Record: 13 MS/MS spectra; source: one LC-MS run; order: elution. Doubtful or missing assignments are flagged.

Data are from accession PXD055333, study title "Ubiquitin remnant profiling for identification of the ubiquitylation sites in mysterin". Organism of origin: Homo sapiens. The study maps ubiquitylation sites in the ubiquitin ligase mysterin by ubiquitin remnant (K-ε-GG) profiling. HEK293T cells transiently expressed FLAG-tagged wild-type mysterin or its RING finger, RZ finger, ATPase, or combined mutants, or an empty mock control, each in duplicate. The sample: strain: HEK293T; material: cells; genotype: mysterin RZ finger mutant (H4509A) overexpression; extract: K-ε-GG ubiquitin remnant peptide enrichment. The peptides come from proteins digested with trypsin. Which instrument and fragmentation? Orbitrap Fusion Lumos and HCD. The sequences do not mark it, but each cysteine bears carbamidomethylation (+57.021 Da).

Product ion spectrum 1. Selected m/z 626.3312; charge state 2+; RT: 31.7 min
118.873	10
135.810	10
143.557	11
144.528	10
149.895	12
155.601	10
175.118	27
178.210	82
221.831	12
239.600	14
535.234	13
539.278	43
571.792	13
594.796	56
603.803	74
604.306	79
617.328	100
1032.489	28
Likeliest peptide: unidentified

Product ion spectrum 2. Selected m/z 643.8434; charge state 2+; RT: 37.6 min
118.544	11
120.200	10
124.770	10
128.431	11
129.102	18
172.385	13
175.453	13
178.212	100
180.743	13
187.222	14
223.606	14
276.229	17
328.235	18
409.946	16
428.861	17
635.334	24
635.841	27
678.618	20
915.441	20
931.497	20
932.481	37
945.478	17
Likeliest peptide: no peptide assigned

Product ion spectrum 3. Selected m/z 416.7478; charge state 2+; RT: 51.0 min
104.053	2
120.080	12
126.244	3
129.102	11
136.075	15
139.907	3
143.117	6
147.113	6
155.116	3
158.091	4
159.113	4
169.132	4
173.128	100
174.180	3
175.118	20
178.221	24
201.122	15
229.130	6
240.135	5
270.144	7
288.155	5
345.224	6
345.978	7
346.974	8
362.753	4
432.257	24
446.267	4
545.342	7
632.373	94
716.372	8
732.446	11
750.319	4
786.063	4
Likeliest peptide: SISISVAR, 90%
Calculated mass: 831.4814 Da; Protein match: Keratin, type II cytoskeletal 1 (KRT1, P04264); Taxon: Homo sapiens
Marked peaks:
y1-NH3	158.091
a2	173.128
y1	175.118
b2	201.122
y2-NH3	229.130
b3-H2O	270.144
b3	288.155
y3	345.224
y4	432.257
y5	545.342
y6	632.373

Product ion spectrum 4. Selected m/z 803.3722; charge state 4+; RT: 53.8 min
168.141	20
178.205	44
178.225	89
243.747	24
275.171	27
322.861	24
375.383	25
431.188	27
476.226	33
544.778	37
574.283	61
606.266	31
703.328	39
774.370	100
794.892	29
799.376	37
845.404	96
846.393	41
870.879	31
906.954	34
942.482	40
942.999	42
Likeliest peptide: unidentified

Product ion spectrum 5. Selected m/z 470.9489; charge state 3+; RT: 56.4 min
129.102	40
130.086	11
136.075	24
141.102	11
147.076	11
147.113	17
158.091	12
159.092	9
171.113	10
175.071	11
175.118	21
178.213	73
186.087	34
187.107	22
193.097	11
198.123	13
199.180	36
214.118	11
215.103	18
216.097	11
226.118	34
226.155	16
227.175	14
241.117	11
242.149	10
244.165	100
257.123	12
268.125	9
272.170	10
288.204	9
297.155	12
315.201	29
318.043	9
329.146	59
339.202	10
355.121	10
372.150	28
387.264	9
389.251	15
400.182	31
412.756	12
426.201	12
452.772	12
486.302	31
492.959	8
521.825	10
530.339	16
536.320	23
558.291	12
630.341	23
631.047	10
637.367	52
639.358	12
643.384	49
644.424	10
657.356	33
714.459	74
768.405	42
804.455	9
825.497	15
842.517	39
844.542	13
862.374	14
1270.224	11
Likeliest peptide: not identified

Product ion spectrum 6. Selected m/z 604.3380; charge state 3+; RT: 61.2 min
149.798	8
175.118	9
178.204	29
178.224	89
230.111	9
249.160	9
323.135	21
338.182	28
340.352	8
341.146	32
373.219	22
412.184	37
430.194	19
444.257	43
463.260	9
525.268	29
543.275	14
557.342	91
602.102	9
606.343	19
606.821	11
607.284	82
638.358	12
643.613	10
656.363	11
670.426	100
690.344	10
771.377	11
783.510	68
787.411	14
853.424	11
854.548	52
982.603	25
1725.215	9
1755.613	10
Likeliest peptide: no reliable match

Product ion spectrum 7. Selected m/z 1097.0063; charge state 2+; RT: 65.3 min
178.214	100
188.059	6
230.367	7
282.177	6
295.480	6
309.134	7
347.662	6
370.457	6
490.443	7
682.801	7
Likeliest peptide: not identified

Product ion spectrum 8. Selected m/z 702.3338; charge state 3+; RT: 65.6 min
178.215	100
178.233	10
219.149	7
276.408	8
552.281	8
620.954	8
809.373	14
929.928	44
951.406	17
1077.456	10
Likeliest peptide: VFPPDEIEQVSNK(gg)DDMK, 45%; else VFPPDEIEQVSNKDDMK(gg), 15%
The doubt is over which residue is modified.
Marked peaks, assuming the first:
a2	219.149
y15²⁺	929.928
y7	951.406

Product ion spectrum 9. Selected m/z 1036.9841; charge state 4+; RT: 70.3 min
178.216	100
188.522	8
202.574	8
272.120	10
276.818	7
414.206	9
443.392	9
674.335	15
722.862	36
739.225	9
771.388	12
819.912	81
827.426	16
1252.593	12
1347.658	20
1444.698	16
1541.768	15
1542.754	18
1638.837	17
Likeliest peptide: unknown

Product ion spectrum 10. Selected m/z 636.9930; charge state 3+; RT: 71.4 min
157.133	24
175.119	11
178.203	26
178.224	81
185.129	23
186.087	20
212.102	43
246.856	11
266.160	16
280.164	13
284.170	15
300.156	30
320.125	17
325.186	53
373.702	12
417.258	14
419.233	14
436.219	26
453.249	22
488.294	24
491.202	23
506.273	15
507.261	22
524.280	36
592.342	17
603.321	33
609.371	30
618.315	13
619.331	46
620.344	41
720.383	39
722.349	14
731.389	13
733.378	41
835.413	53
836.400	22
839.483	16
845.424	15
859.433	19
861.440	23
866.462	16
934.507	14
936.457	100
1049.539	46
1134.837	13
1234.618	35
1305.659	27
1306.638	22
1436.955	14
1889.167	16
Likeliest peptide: no confident match

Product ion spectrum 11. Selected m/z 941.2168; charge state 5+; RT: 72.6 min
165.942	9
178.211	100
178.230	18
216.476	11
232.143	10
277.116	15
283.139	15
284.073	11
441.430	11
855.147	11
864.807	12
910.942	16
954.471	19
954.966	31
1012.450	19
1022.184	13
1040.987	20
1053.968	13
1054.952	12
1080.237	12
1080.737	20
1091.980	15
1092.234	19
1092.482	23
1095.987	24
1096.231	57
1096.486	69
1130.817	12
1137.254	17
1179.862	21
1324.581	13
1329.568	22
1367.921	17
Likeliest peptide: unassigned

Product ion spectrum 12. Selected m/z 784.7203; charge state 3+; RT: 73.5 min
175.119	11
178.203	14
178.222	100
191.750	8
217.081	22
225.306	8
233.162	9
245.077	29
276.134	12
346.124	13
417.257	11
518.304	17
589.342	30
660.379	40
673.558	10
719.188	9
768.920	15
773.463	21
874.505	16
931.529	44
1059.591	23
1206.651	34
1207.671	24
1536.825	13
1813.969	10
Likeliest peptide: unknown

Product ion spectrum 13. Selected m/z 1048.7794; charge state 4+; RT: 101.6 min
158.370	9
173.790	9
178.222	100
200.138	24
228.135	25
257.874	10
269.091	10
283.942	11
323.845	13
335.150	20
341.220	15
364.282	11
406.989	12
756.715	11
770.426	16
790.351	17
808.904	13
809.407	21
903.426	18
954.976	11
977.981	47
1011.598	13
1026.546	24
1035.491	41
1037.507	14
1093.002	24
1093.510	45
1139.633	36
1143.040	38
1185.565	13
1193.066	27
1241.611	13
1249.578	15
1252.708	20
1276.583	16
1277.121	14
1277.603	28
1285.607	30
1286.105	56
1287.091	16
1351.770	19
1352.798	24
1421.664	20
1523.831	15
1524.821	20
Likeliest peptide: NIILEEGKEILVGDVGQTVDDPYATFVK(gg)MLPDKDCR, 90%
Calculated mass: 4191.0868 Da; Protein match: Cofilin-1 (CFL1, P23528); Taxon: Homo sapiens
Marked peaks:
a2	200.138
b2	228.135
y2	335.150
b3	341.220
y6	790.351
y7	903.426
y15²⁺	977.981
b9	1026.546
y16²⁺	1035.491
y17²⁺	1093.002
y17²⁺ 13C	1093.510
b10	1139.633
y19²⁺	1193.066
b11	1252.708
y21-H2O²⁺	1276.583
y21²⁺	1285.607
y21²⁺ 13C	1286.105
b12	1351.770
b14	1523.831
b14 13C	1524.821